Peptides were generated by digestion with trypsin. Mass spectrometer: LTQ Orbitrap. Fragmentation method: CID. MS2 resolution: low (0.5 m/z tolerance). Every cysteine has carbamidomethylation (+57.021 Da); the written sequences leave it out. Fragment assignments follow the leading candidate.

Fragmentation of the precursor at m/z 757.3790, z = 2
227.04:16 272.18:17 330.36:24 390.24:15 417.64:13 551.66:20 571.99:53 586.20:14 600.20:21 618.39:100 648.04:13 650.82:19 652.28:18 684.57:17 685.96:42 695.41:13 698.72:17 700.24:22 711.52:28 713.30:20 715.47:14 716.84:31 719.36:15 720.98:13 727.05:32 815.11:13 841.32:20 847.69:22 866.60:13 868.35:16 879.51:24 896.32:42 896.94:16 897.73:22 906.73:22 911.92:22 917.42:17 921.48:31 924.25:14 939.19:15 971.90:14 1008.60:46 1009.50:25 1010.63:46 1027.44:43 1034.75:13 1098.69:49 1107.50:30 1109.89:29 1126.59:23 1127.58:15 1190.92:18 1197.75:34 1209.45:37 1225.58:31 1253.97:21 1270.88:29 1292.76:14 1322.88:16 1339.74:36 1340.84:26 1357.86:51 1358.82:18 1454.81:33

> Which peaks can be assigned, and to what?
y(6) = 618.39, y(13) = 1357.86, y(10) = 1008.60, b(9) = 1027.44, b(8) = 896.32, b(13) = 1339.74, y(9) = 921.48, b(11) = 1225.58, y(11) = 1107.50, y(12) = 1270.88, b(13) isotope = 1340.84, b(8)-NH3 = 879.51, b(10) = 1126.59, a(6) = 652.28, y(13) isotope = 1358.82, y(3)-NH3 = 272.18, b(2)-NH3 = 227.04, b(3)-NH3 = 390.24, b(10) isotope = 1127.58

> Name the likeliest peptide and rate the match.
RSYVSSSEMVVGGR [secure, 99%]